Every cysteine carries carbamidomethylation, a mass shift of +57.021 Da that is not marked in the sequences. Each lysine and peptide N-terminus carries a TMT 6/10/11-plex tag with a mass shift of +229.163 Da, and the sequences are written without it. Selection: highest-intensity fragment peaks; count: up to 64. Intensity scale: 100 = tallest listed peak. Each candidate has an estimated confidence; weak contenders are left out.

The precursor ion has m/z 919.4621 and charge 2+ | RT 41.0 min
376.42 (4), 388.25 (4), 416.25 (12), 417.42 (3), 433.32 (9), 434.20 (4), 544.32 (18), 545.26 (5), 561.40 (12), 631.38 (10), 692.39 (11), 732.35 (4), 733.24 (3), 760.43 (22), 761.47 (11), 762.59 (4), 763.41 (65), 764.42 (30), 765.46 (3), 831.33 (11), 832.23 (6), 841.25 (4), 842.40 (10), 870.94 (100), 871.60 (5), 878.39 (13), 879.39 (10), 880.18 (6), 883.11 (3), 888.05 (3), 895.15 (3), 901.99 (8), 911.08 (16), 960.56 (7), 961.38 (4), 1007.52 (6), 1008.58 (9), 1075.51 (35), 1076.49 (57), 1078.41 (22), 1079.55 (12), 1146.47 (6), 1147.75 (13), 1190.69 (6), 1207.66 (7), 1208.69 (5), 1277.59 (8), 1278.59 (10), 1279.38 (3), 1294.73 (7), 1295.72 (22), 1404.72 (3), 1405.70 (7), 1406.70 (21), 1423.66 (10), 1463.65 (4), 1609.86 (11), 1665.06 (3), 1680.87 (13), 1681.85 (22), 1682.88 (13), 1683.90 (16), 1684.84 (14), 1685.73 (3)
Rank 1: WQSEAEDAMQGK - secure
Modified residues: only the fixed ones
Monoisotopic mass: 1836.9082 Da
Bond coverage: 11 of 11
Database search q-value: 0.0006
Species: Mus musculus
Precursor neutral mass: 1836.910 Da
Order not fixed by the main ion series: none
Assignments: 376.42 -> y1 | 388.25 -> a1 | 416.25 -> b1 | 417.42 -> b1 isotope | 433.32 -> y2 | 434.20 -> y2 isotope | 544.32 -> b2 | 545.26 -> b2 isotope | 561.40 -> y3 | 631.38 -> b3 | 692.39 -> y4 | 732.35 -> a4 | 760.43 -> b4 | 761.47 -> b4 isotope | 763.41 -> y5 | 764.42 -> y5 isotope | 831.33 -> b5 | 832.23 -> b5 isotope | 878.39 -> y6 | 960.56 -> b6 | 961.38 -> b6 isotope | 1007.52 -> y7 | 1075.51 -> b7 | 1078.41 -> y8 | 1079.55 -> y8 isotope | 1146.47 -> b8 | 1190.69 -> y9-NH3 | 1207.66 -> y9 | 1208.69 -> y9 isotope | 1277.59 -> b9 | 1294.73 -> y10 | 1404.72 -> y11-H2O

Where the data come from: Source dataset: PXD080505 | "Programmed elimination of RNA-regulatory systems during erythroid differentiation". The study's record names Homo sapiens and Mus musculus. The sample: material: sorted blood reticulocytes; method: TMT multiplexed, SPS-MS3 with FAIMS; fraction: BPRP fraction 12. Protease used: trypsin. Fragmented using CID. The fragment scans are low resolution (about ±0.5 m/z).